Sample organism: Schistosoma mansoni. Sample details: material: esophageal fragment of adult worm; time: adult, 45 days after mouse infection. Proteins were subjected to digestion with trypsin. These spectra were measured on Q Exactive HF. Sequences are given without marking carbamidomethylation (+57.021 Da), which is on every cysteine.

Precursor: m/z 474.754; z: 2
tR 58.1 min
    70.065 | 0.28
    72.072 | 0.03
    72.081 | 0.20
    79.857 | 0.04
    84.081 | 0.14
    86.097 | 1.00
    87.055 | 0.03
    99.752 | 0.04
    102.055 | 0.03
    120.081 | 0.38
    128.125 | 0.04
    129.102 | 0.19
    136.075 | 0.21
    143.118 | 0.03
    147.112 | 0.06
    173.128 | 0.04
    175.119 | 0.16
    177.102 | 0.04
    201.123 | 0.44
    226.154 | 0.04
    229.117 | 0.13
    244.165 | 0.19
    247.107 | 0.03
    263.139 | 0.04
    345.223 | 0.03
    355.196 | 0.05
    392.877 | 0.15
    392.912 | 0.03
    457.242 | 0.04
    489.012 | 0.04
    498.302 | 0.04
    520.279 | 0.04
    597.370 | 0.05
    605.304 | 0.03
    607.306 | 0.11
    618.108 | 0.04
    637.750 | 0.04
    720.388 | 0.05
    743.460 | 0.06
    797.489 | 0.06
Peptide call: DLLSFEPK
Estimated confidence: secure
Also possible: none
Mods: none
Formula: C44H69N9O14
Monoisotopic mass: 947.4964 Da
Cleavages seen: 5 of 7
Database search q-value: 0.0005
From protein: Geranylgeranyl transferase type-2 subunit alpha (G4VDB2)
Location: 433-440
Taxon: Schistosoma mansoni
Measured neutral mass: 947.493 Da
Order not fixed by the main ion series: D1-L2, F5-E6
Peak assignments: y1 +K = 147.112, y2 +P = 244.165, y4 +FE = 520.279, y5 +S = 607.306, y6 +L = 720.388, b2 +DL = 229.117, y1-H2O = 129.102, y2-H2O = 226.154, y3-H2O = 355.196, a2 = 201.123, imm(P) = 70.065, imm(K-NH3) = 84.081, imm(L/I) = 86.097, imm(E) = 102.055, imm(F) = 120.081